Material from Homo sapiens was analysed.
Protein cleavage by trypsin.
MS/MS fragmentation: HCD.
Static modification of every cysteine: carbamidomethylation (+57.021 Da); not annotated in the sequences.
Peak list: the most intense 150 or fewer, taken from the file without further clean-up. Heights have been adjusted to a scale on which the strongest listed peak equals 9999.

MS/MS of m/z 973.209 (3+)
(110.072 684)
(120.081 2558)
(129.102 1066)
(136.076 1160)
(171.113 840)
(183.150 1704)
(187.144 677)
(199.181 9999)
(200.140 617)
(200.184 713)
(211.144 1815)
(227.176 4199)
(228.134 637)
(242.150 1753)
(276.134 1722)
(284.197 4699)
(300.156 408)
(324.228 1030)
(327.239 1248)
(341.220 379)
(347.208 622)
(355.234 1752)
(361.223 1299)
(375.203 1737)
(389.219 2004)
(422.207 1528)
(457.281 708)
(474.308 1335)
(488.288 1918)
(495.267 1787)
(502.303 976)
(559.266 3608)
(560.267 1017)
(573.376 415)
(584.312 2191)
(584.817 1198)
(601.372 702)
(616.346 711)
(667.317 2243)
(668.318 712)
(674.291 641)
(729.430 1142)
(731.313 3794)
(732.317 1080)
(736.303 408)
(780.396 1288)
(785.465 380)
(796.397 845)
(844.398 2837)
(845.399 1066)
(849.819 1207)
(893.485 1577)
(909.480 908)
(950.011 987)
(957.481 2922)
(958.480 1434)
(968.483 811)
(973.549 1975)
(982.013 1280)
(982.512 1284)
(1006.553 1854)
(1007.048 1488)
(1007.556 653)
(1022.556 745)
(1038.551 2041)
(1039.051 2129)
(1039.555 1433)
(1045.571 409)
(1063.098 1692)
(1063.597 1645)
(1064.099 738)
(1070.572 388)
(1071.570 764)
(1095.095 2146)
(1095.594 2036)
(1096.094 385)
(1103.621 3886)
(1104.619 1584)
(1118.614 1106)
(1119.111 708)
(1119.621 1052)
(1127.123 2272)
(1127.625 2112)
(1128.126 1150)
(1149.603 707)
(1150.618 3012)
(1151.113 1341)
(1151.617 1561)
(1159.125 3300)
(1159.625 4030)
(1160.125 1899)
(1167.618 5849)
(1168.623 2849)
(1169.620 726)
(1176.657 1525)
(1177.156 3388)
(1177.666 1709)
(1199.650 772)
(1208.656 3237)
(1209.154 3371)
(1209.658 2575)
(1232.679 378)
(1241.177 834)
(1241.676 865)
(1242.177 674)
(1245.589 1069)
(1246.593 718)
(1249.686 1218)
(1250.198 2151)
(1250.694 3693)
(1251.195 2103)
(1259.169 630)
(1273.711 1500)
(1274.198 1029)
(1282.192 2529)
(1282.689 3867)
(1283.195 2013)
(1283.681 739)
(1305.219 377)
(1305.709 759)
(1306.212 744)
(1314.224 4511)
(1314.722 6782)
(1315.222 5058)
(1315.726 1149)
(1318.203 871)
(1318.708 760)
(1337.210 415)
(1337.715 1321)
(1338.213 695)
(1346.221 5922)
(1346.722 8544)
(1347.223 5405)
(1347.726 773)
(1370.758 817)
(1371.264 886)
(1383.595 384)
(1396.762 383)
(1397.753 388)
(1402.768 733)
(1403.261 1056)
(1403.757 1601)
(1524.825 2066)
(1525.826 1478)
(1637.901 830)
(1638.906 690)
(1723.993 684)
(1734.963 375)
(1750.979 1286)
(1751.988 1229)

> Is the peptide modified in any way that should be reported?
Yes. Mods: oxidation on M23.

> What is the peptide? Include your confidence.
ILGAFVQIITFRDYLPILLGDHM[+15.9949]QK
Reliability: 0.99

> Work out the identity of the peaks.
110.072  imm. H
120.081  imm. F
129.102  y1-H2O
136.076  imm. Y
171.113  internal-LG
183.150  internal-LP-CO
199.181  a2
200.140  internal-VQ-CO
200.184  a2 isotope
211.144  internal-LP
227.176  b2
228.134  internal-VQ
242.150  internal-QI
276.134  internal-GAF
284.197  b3
324.228  internal-LPI
327.239  a4
341.220  internal-VQI
355.234  b4
375.203  internal-FVQ
389.219  internal-LGAF
422.207  y3
474.308  a5
488.288  internal-FVQI
495.267  y4-CH4SO
502.303  b5
559.266  y4
560.267  y4 isotope
573.376  a6
584.312  y10^2+
584.817  y10^2+ isotope
601.372  b6
667.317  y6-CH4SO
668.318  y6-CH4SO isotope
674.291  y5
729.430  b7
731.313  y6
732.317  y6 isotope
780.396  y7-CH4SO
844.398  y7
845.399  y7 isotope
893.485  y8-CH4SO
950.011  y16-CH4SO^2+
957.481  y8
958.480  y8 isotope
982.013  y16^2+
982.512  y16^2+ isotope
1006.553  y17-CH4SO^2+
1007.048  y17-CH4SO^2+ isotope
1007.556  y17-CH4SO^2+ 2nd isotope
1038.551  y17^2+
1039.051  y17^2+ isotope
1039.555  y17^2+ 2nd isotope
1063.098  y18-CH4SO^2+
1063.597  y18-CH4SO^2+ isotope
1064.099  y18-CH4SO^2+ 2nd isotope
1070.572  y9
1095.095  y18^2+
1095.594  y18^2+ isotope
1096.094  y18^2+ 2nd isotope
1103.621  y10-CH4SO
1104.619  y10-CH4SO isotope
1127.123  y19-CH4SO^2+
1127.625  y19-CH4SO^2+ isotope
1128.126  y19-CH4SO^2+ 2nd isotope
1149.603  y10-H2O
1150.618  y19-NH3^2+
1151.113  y19-NH3^2+ isotope
1151.617  y19-NH3^2+ 2nd isotope
1159.125  y19^2+
1159.625  y19^2+ isotope
1160.125  y19^2+ 2nd isotope
1167.618  y10
1168.623  y10 isotope
1169.620  y10 2nd isotope
1176.657  y20-CH4SO^2+
1177.156  y20-CH4SO^2+ isotope
1177.666  y20-CH4SO^2+ 2nd isotope
1199.650  y20-H2O^2+
1208.656  y20^2+
1209.154  y20^2+ isotope
1209.658  y20^2+ 2nd isotope
1250.198  y21-CH4SO^2+
1250.694  y21-CH4SO^2+ isotope
1251.195  y21-CH4SO^2+ 2nd isotope
1282.192  y21^2+
1282.689  y21^2+ isotope
1283.195  y21^2+ 2nd isotope
1314.224  y23-CH4SO^2+
1314.722  y23-CH4SO^2+ isotope
1315.222  y23-CH4SO^2+ 2nd isotope
1315.726  y23-CH4SO^2+ 3rd isotope
1337.210  y23-H2O^2+
1337.715  y23-NH3^2+
1338.213  y23-NH3^2+ isotope
1346.221  y23^2+
1346.722  y23^2+ isotope
1347.223  y23^2+ 2nd isotope
1347.726  y23^2+ 3rd isotope
1370.758  y24-CH4SO^2+
1371.264  y24-CH4SO^2+ isotope
1402.768  y24^2+
1403.261  y24^2+ isotope
1403.757  y24^2+ 2nd isotope
1637.901  b14
1638.906  b14 isotope
1750.979  b15
1751.988  b15 isotope

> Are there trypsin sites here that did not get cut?
Number missed: 1, directly after R12.

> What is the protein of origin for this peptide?
Lactoperoxidase (LPO, P22079), residues 416 to 440.